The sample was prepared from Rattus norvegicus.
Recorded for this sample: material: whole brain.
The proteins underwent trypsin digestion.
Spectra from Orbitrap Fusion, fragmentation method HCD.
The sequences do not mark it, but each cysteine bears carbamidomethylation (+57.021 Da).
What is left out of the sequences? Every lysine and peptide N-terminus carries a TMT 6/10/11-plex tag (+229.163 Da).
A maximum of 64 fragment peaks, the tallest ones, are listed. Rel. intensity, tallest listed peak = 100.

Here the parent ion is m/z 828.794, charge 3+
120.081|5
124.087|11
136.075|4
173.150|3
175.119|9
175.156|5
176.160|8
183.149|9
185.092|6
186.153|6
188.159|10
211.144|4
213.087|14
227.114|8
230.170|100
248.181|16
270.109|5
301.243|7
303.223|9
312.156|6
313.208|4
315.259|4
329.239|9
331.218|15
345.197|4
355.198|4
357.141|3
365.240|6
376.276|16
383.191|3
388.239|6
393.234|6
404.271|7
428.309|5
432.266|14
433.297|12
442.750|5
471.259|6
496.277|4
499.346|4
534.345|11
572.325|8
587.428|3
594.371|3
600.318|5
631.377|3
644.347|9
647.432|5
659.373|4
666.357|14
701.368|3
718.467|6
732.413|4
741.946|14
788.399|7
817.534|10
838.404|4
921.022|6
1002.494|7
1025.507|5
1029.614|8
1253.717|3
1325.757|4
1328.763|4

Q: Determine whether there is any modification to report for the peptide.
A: No.

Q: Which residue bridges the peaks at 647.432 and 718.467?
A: Measured gap 71.035 versus residue mass 71.037: a match to alanine (A).

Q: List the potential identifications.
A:
1. TTPDGSVDSRPLPDVALTGK (99%)

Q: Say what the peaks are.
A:
376.28  y_1
433.30  y_2
534.35  y_3
647.43  y_4
718.47  y_5
817.53  y_6
1029.61  y_8
741.95  y_12++
921.02  y_16++
331.22  b_1
432.27  b_2
644.35  b_4
701.37  b_5
788.40  b_6
1002.49  b_8
303.22  a_1
404.27  a_2
270.11  internal PDG
312.16  internal PDV
357.14  internal PDGS
383.19  internal PDVA
496.28  internal PDVAL
230.17  cleaved tag

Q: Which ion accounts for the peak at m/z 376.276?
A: m/z 376.276 = y_1; the last residue (K), charge 1+.

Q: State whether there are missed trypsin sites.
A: Zero.